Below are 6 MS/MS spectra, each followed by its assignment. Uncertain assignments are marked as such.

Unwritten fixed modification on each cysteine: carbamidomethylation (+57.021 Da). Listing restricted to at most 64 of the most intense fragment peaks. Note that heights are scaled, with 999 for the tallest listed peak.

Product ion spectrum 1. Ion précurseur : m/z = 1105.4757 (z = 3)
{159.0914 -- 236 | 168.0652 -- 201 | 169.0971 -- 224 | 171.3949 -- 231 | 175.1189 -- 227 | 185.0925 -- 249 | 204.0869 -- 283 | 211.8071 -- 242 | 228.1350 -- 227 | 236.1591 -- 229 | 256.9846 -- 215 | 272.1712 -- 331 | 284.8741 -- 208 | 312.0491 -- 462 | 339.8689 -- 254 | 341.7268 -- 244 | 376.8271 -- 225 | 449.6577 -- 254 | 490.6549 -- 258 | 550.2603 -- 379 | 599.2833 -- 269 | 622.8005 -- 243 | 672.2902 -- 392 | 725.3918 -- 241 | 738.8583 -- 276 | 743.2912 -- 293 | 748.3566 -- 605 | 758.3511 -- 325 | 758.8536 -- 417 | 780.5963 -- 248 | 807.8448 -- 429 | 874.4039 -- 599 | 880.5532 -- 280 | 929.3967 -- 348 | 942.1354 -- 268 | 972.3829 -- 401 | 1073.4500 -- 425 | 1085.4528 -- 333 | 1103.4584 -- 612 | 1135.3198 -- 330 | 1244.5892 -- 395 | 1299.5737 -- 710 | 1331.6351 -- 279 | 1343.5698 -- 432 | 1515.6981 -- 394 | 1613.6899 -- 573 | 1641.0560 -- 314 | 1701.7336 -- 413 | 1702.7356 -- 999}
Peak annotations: -
Rank 1: no reliable match

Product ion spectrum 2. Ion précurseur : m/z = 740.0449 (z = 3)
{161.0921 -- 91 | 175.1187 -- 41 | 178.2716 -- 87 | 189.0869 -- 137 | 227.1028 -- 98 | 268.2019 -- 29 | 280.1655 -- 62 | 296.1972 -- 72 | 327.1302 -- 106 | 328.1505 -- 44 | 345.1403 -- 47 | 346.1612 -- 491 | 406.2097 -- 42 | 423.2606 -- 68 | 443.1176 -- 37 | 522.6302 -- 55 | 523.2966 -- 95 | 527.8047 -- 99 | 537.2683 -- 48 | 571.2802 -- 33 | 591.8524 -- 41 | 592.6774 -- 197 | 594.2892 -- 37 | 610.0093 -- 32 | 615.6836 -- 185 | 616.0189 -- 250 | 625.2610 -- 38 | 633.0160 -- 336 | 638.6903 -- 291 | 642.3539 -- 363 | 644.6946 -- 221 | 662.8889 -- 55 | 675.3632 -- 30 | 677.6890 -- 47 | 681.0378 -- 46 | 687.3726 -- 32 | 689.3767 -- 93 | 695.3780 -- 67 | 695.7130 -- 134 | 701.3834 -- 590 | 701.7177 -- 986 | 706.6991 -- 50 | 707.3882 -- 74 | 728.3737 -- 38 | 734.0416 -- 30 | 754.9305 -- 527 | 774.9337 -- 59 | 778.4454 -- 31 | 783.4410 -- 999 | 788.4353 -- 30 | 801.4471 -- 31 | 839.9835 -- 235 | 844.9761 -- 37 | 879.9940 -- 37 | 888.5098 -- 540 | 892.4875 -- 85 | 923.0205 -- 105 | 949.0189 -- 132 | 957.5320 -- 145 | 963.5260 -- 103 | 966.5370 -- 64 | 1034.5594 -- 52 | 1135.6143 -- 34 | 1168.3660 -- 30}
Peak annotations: 175.1187 is y1 | 801.4471 is y7 | 527.8047 is y9++ | 591.8524 is y10++ | 662.8889 is y12++ | 754.9305 is y14++ | 783.4410 is y15++ | 839.9835 is y16++ | 888.5098 is y17++ | 189.0869 is b2 | 443.1176 is b4 | 687.3726 is y6-NH3 | 774.9337 is y15-NH3++ | 879.9940 is y17-NH3++ | 923.0205 is y18-H3PO4++ | 966.5370 is y19-H3PO4++ | 345.1403 is b4-H3PO4 | 161.0921 is a2 | 707.3882 is prec-H3PO4+++ | 734.0416 is prec-H2O+++
Rank 1: TSSS[+79.9663]PLGPSAAKPRPSLLSER
Probability: 0.95
Other candidates: none
Molecular formula: C91H157N28O34P | Mass error: -1.2 ppm | Bonds covered: 10 of 20

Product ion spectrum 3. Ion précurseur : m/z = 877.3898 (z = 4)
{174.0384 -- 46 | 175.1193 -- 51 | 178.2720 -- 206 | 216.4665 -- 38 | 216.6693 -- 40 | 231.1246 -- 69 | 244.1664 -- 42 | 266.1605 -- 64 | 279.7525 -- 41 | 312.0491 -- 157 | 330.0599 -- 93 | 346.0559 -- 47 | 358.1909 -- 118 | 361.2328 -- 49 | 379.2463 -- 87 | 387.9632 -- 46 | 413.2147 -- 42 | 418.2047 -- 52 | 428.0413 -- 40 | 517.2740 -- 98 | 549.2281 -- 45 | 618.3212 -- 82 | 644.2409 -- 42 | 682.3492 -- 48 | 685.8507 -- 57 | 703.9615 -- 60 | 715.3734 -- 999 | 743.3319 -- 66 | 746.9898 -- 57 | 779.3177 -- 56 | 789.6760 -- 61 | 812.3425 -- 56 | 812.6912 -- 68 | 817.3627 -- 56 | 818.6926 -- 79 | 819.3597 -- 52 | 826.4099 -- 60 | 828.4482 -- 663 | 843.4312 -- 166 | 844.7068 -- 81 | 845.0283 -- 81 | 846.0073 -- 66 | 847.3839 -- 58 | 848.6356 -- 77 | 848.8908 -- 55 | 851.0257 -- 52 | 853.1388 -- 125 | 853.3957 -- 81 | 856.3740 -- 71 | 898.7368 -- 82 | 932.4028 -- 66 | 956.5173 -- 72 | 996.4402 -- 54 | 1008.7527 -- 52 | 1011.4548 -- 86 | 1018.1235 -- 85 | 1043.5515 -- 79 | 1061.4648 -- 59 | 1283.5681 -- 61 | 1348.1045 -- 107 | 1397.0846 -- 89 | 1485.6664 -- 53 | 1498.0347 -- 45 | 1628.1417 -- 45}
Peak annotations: 175.1193 is y1 | 418.2047 is y3 | 517.2740 is y4 | 618.3212 is y5 | 715.3734 is y6 | 358.1909 is y6++ | 843.4312 is y7 | 956.5173 is y8 | 1043.5515 is y9 | 266.1605 is b2 | 379.2463 is b3 | 682.3492 is b6 | 856.3740 is b14++ | 779.3177 is b19+++ | 826.4099 is y7-NH3 | 413.2147 is y7-H2O++ | 361.2328 is b3-H2O | 743.3319 is b13-H3PO4++ | 1283.5681 is b22-H3PO4++
Rank 1: KHISTDFS[+79.9663]DDDLEKEEHNDQSLQPTVENR
Probability: 0.75
Other candidates: KHIS[+79.9663]TDFSDDDLEKEEHNDQSLQPTVENR, 0.15; KHIST[+79.9663]DFSDDDLEKEEHNDQSLQPTVENR, 0.05
Localization is not certain.

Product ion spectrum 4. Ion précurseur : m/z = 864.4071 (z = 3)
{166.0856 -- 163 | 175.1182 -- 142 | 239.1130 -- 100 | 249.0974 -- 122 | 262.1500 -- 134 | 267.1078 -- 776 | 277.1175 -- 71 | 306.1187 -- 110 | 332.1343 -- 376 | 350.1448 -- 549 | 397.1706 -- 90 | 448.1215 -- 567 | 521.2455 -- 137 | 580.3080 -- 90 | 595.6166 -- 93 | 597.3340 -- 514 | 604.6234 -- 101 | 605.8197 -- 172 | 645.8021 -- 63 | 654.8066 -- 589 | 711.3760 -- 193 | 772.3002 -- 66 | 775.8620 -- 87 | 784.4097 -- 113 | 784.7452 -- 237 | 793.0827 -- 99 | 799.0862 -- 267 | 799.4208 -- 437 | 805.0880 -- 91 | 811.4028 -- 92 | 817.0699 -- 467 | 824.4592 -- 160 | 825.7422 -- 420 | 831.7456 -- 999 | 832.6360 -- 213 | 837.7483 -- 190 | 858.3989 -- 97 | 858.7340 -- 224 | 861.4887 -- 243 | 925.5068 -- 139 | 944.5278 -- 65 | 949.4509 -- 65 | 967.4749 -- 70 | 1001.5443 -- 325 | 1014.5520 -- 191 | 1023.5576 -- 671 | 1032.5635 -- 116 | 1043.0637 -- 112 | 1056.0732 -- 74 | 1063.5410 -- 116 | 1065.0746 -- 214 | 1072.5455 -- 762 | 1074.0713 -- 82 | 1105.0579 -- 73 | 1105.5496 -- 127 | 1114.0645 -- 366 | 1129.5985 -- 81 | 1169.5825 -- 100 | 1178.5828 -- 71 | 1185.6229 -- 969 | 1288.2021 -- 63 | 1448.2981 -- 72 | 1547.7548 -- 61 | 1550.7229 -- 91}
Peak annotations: 175.1182 is y1 | 597.3340 is y5 | 711.3760 is y6 | 824.4592 is y7 | 925.5068 is y8 | 1185.6229 is y10 | 1550.7229 is y13 | 775.8620 is y13++ | 967.4749 is y16++ | 1072.5455 is y18++ | 267.1078 is b2 | 448.1215 is b3 | 772.3002 is b6 | 521.2455 is b8++ | 580.3080 is y5-NH3 | 1023.5576 is y18-H3PO4++ | 1063.5410 is y18-H2O++ | 1114.0645 is y19-H3PO4++ | 1178.5828 is y20-H3PO4++ | 249.0974 is b2-H2O | 350.1448 is b3-H3PO4 | 654.8066 is b11-H3PO4++ | 239.1130 is a2 | 831.7456 is prec-H3PO4+++ | 858.3989 is prec-H2O+++ | 858.7340 is prec-NH3+++
Rank 1: HET[+79.9663]PLNIRPTS[+79.9663]PYTLNPPVER
Probability: 0.90
Other candidates: HET[+79.9663]PLNIRPT[+79.9663]SPYTLNPPVER, 0.05
Localization is not certain.
Molecular formula: C108H173N31O39P2 | Mass error: +0.5 ppm | Bonds covered: 11 of 20

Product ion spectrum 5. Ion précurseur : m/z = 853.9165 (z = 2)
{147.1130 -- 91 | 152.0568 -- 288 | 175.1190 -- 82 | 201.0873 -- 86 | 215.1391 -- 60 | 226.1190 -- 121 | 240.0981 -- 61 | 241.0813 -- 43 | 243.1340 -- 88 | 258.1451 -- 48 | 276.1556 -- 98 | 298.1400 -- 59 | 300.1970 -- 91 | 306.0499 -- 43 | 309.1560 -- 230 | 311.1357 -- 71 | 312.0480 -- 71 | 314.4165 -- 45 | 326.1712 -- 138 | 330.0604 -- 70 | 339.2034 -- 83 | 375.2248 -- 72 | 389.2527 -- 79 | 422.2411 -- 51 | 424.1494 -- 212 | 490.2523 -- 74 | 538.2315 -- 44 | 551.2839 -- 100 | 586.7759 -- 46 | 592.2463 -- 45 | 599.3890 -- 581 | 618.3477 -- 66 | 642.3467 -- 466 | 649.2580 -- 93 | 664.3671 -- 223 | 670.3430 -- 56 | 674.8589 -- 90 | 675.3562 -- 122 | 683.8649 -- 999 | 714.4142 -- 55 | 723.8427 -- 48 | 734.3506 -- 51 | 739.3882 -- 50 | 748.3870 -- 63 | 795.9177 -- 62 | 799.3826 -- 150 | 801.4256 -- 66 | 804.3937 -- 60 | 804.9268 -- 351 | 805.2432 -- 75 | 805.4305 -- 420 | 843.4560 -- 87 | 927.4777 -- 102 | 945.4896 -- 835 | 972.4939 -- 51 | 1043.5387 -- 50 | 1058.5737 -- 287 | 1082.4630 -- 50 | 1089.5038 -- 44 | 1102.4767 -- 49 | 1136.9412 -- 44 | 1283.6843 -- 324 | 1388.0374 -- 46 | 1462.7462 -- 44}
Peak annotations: 147.1130 is y1 | 276.1556 is y2 | 375.2248 is y3 | 490.2523 is y4 | 618.3477 is y5 | 945.4896 is y8 | 1058.5737 is y9 | 1283.6843 is y11 | 642.3467 is y11++ | 243.1340 is b2 | 424.1494 is b3 | 649.2580 is b5 | 258.1451 is y2-H2O | 927.4777 is y8-H2O | 683.8649 is y12-H3PO4++ | 723.8427 is y12-H2O++ | 748.3870 is y13-H3PO4++ | 326.1712 is b3-H3PO4 | 551.2839 is b5-H3PO4 | 664.3671 is b6-H3PO4 | 1462.7462 is b13-H3PO4 | 215.1391 is a2 | 804.9268 is prec-H3PO4++ | 226.1190 is internal PQ | 339.2034 is internal PQL | 670.3430 is internal PTEKDV | 805.4305 is prec-H3PO4++ isotope
Rank 1: IET[+79.9663]PQLPTEKDVEK
Probability: 0.99
Other candidates: none
Molecular formula: C71H120N17O29P | Mass error: +0.5 ppm | Bonds covered: 9 of 13

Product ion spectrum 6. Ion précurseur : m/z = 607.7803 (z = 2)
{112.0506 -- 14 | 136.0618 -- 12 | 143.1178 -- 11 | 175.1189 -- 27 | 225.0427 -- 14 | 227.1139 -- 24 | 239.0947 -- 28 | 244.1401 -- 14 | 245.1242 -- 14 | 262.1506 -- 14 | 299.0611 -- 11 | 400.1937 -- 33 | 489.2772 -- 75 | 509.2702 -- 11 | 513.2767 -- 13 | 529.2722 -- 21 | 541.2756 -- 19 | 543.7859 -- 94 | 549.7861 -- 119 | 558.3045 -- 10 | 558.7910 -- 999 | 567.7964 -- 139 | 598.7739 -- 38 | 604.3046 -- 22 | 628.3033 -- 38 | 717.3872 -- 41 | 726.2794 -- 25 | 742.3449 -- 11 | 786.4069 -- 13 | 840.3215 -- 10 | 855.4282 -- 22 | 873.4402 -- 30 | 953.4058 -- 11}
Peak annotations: 175.1189 is y1 | 262.1506 is y2 | 489.2772 is y4 | 604.3046 is y5 | 717.3872 is y6 | 244.1401 is b2 | 726.2794 is b6 | 840.3215 is b7 | 953.4058 is b8 | 245.1242 is y2-NH3 | 786.4069 is y7-H3PO4 | 873.4402 is y8-H3PO4 | 227.1139 is b2-NH3 | 400.1937 is b4-H3PO4 | 513.2767 is b5-H3PO4 | 628.3033 is b6-H3PO4 | 742.3449 is b7-H3PO4 | 855.4282 is b8-H3PO4 | 558.7910 is prec-H3PO4++ | 598.7739 is prec-H2O++
Rank 1: SRSS[+79.9663]IDNISR
Probability: 0.75
Other candidates: SRS[+79.9663]SIDNISR, 0.20
Localization is not certain.

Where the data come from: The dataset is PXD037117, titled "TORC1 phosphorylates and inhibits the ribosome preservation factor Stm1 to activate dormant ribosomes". Organisms in this study: Saccharomyces cerevisiae and Homo sapiens. The data come from Orbitrap Fusion Lumos.